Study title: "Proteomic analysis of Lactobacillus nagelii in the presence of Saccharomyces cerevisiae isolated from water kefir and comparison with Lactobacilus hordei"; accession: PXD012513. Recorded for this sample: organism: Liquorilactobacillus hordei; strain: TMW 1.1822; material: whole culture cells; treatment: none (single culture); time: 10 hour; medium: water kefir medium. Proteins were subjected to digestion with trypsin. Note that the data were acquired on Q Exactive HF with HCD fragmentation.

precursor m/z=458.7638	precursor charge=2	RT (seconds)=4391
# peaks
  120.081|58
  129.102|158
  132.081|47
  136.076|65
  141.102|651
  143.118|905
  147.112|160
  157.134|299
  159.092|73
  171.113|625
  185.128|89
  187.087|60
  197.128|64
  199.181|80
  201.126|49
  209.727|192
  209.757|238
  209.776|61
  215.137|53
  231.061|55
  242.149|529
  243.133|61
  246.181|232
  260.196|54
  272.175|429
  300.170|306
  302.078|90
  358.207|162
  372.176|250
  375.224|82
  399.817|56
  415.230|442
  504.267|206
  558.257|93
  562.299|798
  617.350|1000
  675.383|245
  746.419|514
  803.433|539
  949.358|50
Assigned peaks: 147.112 (y1), 358.207 (y3), 415.230 (y4), 562.299 (y5), 675.383 (y6), 746.419 (y7), 171.113 (b2), 242.149 (b3), 129.102 (y1-H2O), 143.118 (a2), 157.134 (int. LA-CO), 185.128 (int. LA), 120.081 (F immonium)
ID: GLAIFGPNK, almost certain, 99%
Molecular formula: C43H69N11O11 | Share of listed intensity explained: 49% | Backbone bonds with an ion: 6 of 8 | From protein: Phosphoribosylamine--glycine ligase (purD, A0A3Q8CCN7) | Position in protein: 91-99 | Measured neutral mass: 915.513 Da